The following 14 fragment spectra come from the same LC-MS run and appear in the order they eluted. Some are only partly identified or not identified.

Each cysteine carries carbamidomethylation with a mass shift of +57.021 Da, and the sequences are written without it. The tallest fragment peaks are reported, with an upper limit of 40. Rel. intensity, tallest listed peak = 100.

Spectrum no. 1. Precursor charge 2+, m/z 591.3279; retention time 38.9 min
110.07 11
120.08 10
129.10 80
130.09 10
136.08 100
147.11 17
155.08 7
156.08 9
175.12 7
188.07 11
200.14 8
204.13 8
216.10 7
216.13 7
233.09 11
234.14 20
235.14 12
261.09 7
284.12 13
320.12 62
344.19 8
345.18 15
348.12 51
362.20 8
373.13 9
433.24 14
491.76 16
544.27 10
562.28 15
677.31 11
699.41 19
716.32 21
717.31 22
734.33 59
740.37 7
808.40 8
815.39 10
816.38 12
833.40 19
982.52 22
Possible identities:
  AKPGEPGELVGK | 90%
Chemical formula: C52H88N14O17
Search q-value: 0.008
Precursor neutral mass: 1180.641 Da
Ion assignments: 129.10 [y1-H2O], 130.09 [y1-NH3], 147.11 [y1], 200.14 [b2], 204.13 [y2], 491.76 [y10++], 699.41 [y7], 982.52 [y10]

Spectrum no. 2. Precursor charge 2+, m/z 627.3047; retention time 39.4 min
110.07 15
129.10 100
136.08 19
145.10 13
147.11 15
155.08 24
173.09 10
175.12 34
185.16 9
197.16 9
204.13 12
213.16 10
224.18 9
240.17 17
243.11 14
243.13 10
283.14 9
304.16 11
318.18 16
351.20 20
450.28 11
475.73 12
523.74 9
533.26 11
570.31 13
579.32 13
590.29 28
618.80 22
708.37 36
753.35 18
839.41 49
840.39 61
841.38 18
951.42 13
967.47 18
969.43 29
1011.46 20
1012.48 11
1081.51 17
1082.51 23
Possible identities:
  ATNQMEEFKR | 90%
Chemical formula: C52H84N16O18S
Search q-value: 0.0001
Precursor neutral mass: 1252.595 Da
Ion assignments: 145.10 [a2], 155.08 [b2-H2O], 173.09 [b2], 175.12 [y1], 450.28 [y3], 475.73 [y7-NH3++], 579.32 [y4], 708.37 [y5], 839.41 [y6], 967.47 [y7], 1081.51 [y8], 1082.51 [y8 13C]

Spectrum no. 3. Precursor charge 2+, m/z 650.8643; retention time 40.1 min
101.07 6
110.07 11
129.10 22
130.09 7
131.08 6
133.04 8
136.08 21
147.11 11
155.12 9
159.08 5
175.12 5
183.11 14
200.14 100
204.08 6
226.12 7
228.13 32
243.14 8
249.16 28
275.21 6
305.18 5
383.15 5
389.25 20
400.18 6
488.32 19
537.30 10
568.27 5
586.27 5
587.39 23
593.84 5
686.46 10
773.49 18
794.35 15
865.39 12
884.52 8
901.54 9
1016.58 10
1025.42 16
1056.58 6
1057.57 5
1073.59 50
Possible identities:
  NLGDQSVVVNKK | 99%
Chemical formula: C55H97N17O19
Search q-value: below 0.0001
Precursor neutral mass: 1299.714 Da
Ion assignments: 101.07 [immonium Q], 129.10 [y1-H2O], 130.09 [y1-NH3], 147.11 [y1], 200.14 [a2], 228.13 [b2], 243.14 [int NK], 275.21 [y2], 383.15 [b4-NH3], 389.25 [y3], 400.18 [b4], 488.32 [y4], 537.30 [y10++], 587.39 [y5], 593.84 [y11++], 686.46 [y6], 773.49 [y7], 884.52 [y8-NH3], 901.54 [y8], 1016.58 [y9], 1056.58 [y10-NH3], 1073.59 [y10]

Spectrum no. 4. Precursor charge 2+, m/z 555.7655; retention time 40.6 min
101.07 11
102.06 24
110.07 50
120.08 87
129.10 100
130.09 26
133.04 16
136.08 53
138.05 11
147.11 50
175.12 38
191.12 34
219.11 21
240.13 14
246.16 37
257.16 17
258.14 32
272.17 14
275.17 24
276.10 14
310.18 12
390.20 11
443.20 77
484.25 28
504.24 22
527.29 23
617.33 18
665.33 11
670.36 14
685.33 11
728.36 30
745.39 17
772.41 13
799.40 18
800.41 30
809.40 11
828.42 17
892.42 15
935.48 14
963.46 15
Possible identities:
  FAM[Oxidation]QLNDQK | 99%
Chemical formula: C47H75N13O16S
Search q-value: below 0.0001
Precursor neutral mass: 1109.516 Da
Ion assignments: 101.07 [immonium Q], 120.08 [immonium F], 129.10 [y1-H2O], 130.09 [y1-NH3], 147.11 [y1], 191.12 [a2], 219.11 [b2], 257.16 [y2-H2O], 258.14 [y2-NH3], 275.17 [y2], 390.20 [y3], 504.24 [y4], 617.33 [y5], 728.36 [y6-NH3], 745.39 [y6], 828.42 [y7-CH4SO], 892.42 [y7], 963.46 [y8]

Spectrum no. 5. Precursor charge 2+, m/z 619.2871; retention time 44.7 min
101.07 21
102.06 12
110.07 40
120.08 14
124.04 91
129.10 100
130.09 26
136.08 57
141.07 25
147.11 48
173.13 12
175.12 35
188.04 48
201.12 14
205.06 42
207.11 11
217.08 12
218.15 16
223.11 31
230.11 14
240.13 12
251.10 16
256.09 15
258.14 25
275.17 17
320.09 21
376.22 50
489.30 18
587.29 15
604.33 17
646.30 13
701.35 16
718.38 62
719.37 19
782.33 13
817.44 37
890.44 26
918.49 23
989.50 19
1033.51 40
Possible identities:
  GM[Oxidation]DTVNDITQK | 99%
Chemical formula: C49H84N14O21S
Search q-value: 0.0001
Precursor neutral mass: 1236.560 Da
Ion assignments: 101.07 [immonium Q], 129.10 [y1-H2O], 130.09 [y1-NH3], 141.07 [b2-CH4SO], 147.11 [y1], 173.13 [int TV-CO], 201.12 [int TV], 205.06 [b2], 217.08 [int DT], 230.11 [int TQ], 256.09 [b3-CH4SO], 258.14 [y2-NH3], 275.17 [y2], 320.09 [b3], 376.22 [y3], 489.30 [y4], 587.29 [prec-CH4SO++], 604.33 [y5], 701.35 [y6-NH3], 718.38 [y6], 817.44 [y7], 918.49 [y8], 1033.51 [y9]

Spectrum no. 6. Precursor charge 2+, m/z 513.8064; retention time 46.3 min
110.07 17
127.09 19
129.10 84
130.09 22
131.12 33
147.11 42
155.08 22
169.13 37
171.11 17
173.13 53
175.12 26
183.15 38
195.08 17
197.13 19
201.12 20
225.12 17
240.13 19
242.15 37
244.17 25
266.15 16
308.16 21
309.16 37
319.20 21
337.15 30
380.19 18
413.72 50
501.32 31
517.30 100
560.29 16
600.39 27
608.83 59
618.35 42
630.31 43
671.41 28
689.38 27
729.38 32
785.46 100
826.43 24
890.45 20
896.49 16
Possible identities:
  LQNAVVVQR | 99%
Chemical formula: C44H79N15O13
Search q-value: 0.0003
Precursor neutral mass: 1025.598 Da
Ion assignments: 175.12 [y1], 225.12 [b2-NH3], 242.15 [b2], 501.32 [y4], 600.39 [y5], 671.41 [y6], 785.46 [y7], 896.49 [y8-NH3]

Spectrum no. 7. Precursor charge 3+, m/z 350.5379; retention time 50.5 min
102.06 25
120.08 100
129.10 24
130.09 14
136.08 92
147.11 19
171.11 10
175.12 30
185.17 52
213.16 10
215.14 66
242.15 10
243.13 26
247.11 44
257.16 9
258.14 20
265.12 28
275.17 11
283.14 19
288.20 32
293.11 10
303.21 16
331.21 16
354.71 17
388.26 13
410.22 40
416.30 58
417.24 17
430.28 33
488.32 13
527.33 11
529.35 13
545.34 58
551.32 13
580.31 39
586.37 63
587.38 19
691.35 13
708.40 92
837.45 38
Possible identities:
  VLEYELRK | 99%
Chemical formula: C48H80N12O14
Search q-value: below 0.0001
Precursor neutral mass: 1048.592 Da
Ion assignments: 102.06 [immonium E], 129.10 [y1-H2O], 130.09 [y1-NH3], 136.08 [immonium Y], 147.11 [y1], 185.17 [a2], 213.16 [b2], 215.14 [int LE-CO], 243.13 [int LE], 265.12 [int EY-CO], 293.11 [int EY], 303.21 [y2], 354.71 [y5++], 410.22 [y6-H2O++], 416.30 [y3], 527.33 [y4-H2O], 545.34 [y4], 708.40 [y5], 837.45 [y6]

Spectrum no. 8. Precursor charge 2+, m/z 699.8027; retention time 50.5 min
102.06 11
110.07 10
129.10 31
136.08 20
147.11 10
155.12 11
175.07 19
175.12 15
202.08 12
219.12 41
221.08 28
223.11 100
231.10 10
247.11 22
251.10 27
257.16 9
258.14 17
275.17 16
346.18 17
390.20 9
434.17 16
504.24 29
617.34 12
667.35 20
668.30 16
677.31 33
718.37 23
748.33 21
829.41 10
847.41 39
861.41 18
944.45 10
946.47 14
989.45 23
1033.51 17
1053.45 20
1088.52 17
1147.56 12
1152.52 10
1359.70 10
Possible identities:
  KFNNEDITESSD | 90%
Chemical formula: C57H87N15O26
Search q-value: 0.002
Precursor neutral mass: 1397.591 Da
Ion assignments: 102.06 [immonium E], 221.08 [y2], 748.33 [b6], 861.41 [b7], 944.45 [b8-H2O]

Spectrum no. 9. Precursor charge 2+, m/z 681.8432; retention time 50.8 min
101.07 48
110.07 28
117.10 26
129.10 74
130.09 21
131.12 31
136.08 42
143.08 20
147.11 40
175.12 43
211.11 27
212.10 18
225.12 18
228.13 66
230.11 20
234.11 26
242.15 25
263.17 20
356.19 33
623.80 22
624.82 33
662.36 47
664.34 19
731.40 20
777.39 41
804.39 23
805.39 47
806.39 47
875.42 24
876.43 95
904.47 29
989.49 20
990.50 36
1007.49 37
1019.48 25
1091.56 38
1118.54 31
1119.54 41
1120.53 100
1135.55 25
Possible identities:
  VQQMVDWNSKK | 99%
Chemical formula: C59H95N17O18S
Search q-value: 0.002
Precursor neutral mass: 1361.672 Da
Ion assignments: 101.07 [immonium Q], 129.10 [y1-H2O], 130.09 [y1-NH3], 147.11 [y1], 211.11 [b2-NH3], 228.13 [b2], 356.19 [b3], 623.80 [y10-NH3++], 662.36 [y5], 777.39 [y6], 989.49 [y8-H2O], 1007.49 [y8], 1118.54 [y9-NH3], 1119.54 [y9-NH3 13C]

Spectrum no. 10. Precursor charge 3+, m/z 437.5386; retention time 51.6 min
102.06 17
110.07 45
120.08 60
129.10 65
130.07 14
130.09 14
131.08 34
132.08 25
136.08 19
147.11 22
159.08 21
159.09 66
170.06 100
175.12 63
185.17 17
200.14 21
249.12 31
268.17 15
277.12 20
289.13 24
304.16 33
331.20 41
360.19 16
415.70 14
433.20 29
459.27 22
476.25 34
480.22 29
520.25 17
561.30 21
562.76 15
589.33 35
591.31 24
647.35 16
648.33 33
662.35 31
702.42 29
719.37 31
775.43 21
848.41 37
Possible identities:
  WFEEASKEER | 99%
Chemical formula: C58H83N15O20
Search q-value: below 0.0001
Precursor neutral mass: 1309.594 Da
Ion assignments: 102.06 [immonium E], 120.08 [immonium F], 159.09 [immonium W], 175.12 [y1], 304.16 [y2], 360.19 [y6++], 415.70 [y7-H2O++], 433.20 [y3], 480.22 [y8-H2O++], 561.30 [y4], 562.76 [y9++], 648.33 [y5], 719.37 [y6], 848.41 [y7]

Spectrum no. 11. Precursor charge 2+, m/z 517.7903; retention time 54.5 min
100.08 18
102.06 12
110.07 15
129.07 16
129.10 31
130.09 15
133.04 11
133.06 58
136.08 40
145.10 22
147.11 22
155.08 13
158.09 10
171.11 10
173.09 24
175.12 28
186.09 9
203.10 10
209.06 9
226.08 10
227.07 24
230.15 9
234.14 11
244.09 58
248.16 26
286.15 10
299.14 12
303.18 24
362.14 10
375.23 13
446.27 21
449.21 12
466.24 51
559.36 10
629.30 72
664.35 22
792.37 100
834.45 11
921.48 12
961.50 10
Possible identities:
  LGSLTTVESK | 90%
Chemical formula: C44H79N11O17
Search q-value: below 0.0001
Precursor neutral mass: 1033.566 Da
Ion assignments: 102.06 [immonium E], 129.10 [y1-H2O], 130.09 [y1-NH3], 147.11 [y1], 171.11 [b2], 230.15 [a3], 234.14 [y2], 664.35 [y6], 921.48 [y9]

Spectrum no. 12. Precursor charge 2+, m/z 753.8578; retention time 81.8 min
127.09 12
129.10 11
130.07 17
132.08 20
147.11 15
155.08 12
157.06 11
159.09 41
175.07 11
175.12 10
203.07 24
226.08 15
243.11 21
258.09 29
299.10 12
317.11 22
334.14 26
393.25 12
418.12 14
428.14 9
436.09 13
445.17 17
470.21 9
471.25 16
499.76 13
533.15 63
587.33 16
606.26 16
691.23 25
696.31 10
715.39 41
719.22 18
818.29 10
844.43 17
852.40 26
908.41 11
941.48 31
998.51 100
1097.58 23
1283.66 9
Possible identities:
  VAQMDTDLSIEER | 60%
  SPTRASSDEWKDK | 5%
More than one peptide fits the precursor and some of the fragments.
Precursor neutral mass: 1505.701 Da
Ion assignments (first sequence): 175.12 [y1]
Likely also present: SDNEPCCDWVGPEGAGHFVK (3+, m/z 754.32): 147.11 [y1], 203.07 [b2], 317.11 [b3], 393.25 [y3], 587.33 [y5], 715.39 [y7], 844.43 [y8], 941.48 [y9], 998.51 [y10], 1097.58 [y11], 1283.66 [y12]

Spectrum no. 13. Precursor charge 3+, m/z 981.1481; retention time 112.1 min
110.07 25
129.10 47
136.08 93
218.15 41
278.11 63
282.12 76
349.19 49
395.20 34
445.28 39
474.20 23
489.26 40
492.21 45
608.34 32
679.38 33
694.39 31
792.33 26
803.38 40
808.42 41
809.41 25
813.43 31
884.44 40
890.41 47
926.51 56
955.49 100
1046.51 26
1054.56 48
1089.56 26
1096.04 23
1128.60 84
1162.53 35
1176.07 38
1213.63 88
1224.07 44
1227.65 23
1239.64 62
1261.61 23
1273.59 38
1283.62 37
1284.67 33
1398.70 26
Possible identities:
  KPNVCLTLYGDGAANQGQVFEAYNIAK | 90%
Chemical formula: C130H201N35O41S
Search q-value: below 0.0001
Precursor neutral mass: 2940.422 Da
Ion assignments: 129.10 [y1-H2O], 136.08 [immonium Y], 218.15 [y2], 278.11 [int YN], 445.28 [y4], 608.34 [y5], 679.38 [y6], 808.42 [y7], 813.43 [b7], 926.51 [b8], 955.49 [y8], 1054.56 [y9], 1089.56 [b9], 1128.60 [b10-H2O], 1239.64 [y11], 1261.61 [b11]

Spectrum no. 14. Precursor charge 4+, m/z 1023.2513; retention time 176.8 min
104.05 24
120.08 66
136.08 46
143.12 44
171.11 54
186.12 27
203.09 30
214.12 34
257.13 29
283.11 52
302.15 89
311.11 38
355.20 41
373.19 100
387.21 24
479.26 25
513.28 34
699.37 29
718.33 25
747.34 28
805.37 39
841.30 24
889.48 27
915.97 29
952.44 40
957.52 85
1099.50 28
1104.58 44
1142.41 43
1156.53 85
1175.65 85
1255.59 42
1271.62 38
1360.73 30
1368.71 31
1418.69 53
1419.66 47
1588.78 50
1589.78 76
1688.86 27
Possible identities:
  M[Oxidation]YTEEGNWDIVGNNTPIFFIRDPFLFPSFIHTQK | 60%
Precursor neutral mass: 4088.976 Da
Ion assignments: 104.05 [immonium M], 120.08 [immonium F], 136.08 [immonium Y], 283.11 [a2], 311.11 [b2], 479.26 [y8++], 513.28 [y4], 841.30 [b7], 957.52 [y8], 1104.58 [y9], 1142.41 [b9], 1175.65 [y19++], 1368.71 [y23++]

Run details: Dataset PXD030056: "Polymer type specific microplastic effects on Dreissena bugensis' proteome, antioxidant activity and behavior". Species: Dreissena rostriformis bugensis. The enzyme used for digestion was trypsin. Measured on Q Exactive HF-X.